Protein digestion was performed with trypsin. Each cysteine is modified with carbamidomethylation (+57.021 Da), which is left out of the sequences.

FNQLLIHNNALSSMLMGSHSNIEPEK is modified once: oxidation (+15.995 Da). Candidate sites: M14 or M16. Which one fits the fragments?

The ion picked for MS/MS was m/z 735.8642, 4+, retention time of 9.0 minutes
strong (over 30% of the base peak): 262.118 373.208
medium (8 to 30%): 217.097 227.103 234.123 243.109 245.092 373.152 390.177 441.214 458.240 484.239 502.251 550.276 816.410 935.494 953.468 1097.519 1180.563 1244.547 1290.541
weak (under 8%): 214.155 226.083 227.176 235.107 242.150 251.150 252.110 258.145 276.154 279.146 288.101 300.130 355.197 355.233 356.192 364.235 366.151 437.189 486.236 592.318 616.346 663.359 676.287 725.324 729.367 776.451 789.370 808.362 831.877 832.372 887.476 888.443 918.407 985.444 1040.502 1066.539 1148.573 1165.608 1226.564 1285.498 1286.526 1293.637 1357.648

With the modification on M16 there is a fit to y11 at 1244.547 and y12 at 1357.648; with it on M14 there is not. Answer: M16 (FNQLLIHNNALSSMLM[+15.9949]GSHSNIEPEK).

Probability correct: 95%
Marked peaks: 373.208 -> y3, 262.118 -> b2, 1097.519 -> y10, 245.092 -> b2-NH3, 390.177 -> b3, 816.410 -> y7, 227.103 -> int. EP, 243.109 -> int. NQ, 502.251 -> y4, 373.152 -> b3-NH3, 1244.547 -> y11, 484.239 -> y4-H2O, 1180.563 -> y11-CH4SO, 953.468 -> y8, 234.123 -> a2, 1165.608 -> b10, 276.154 -> y2, 356.192 -> int. NQL, 251.150 -> int. IH, 437.189 -> int. HNNA, 832.372 -> y15²⁺+i, 1148.573 -> b10-NH3, 486.236 -> b4-NH3, 258.145 -> y2-H2O, 242.150 -> int. QL, 252.110 -> int. HN, 1357.648 -> y12, 214.155 -> int. QL-CO, 300.130 -> int. NNA, 1040.502 -> y9, 355.197 -> y3-H2O, 366.151 -> int. HNN, 831.877 -> y15²⁺, 364.235 -> int. LIH, 616.346 -> b5, 355.233 -> int. QLL, 1293.637 -> y12-CH4SO, 227.176 -> int. LL